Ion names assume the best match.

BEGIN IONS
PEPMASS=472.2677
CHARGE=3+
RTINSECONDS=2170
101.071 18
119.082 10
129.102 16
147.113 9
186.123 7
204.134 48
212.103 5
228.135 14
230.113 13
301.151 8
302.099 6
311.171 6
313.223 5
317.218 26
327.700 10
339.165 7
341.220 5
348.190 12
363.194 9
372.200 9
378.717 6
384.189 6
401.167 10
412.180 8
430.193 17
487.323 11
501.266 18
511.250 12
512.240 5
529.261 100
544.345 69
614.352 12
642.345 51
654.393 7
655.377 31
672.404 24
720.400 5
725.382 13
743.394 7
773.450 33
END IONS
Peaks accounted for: y1 = 147.113; y2 = 204.134; y3 = 317.218; y5 = 487.323; y6 = 544.345; y7 = 672.404; y8 = 773.450; b2 = 186.123; b3 = 301.151; b4 = 430.193; b5 = 529.261; b6 = 642.345; b7 = 743.394; b7++ = 372.200; y1-H2O = 129.102; y7-NH3 = 655.377; y8-NH3++ = 378.717; b4-H2O = 412.180; b5-H2O = 511.250; b5-NH3 = 512.240; b7-H2O = 725.382; b7-H2O++ = 363.194; a5 = 501.266; a6 = 614.352; int TQ-H2O = 212.103; int GGL = 228.135; int TQ = 230.113; int GDE = 302.099; int GGLI = 341.220; int GDEV = 401.167; immonium Q = 101.071
Sequence: KGDEVITQGGLIGK, probability 99%
Modifications: none | Explained intensity: 90% | Order taken from the database: K1-G2, G10-L11

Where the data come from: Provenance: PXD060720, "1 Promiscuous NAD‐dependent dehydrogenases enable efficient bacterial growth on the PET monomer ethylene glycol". Species: Paracoccus denitrificans SD1. Conditions of this sample: material: cells. enzyme=trypsin. The peptide ions were fragmented by HCD; the mass spectrometer was Orbitrap Exploris 480.